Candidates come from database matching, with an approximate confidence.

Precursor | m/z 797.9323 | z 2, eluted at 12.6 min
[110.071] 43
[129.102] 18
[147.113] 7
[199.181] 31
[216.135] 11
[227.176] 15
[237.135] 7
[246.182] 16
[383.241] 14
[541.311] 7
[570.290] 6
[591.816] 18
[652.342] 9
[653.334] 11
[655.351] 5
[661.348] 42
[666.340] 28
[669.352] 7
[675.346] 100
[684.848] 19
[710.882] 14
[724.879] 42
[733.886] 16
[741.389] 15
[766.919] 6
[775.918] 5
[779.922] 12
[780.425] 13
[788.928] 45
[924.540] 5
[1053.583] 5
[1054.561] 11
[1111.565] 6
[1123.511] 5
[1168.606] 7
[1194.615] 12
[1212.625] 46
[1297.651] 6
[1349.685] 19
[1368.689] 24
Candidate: IIADEERLNGTHVK
Confidence: very strong
Mods: none
Molecular formula: C68H115N21O23
Calculated mass: 1593.8475 Da
Error: +1.6 ppm
Matched intensity: 77%
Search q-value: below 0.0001
Protein: Large ribosomal subunit protein uL18 (rpl18, Q6LXD4)
Protein positions: 136-149
Species: Methanococcus maripaludis
Precursor neutral mass: 1593.850 Da
Order taken from the database: R7-L8, G10-T11
Annotated peaks:
- b12++, 675.346
- b11, 1212.625
- precursor-H2O++, 788.928
- Imm-H, 110.071
- b13++, 724.879
- a2, 199.181
- b12-H2O++, 666.340
- y12, 1368.689
- b12, 1349.685
- y12++, 684.848
- y10++, 591.816
- y1-H2O, 129.102
- y2, 246.182
- b2, 227.176
- y13++, 741.389
- y3, 383.241
- b11-H2O, 1194.615
- b9, 1054.561
- y5, 541.311
- int. HV, 237.135
- y1, 147.113
- y11, 1297.651
- y8, 924.540
- y6, 655.351
- y9, 1053.583

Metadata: Organisms in this study: Nitratidesulfovibrio vulgaris str. Hildenborough and Methanococcus maripaludis S2. Recorded for this sample: treatment: monoculture; material: whole cells; medium: CCMA medium, anaerobic, 37 °C; time: stationary phase. enzyme=trypsin. Acquisition details: instrument Orbitrap Exploris 480, fragmentation HCD.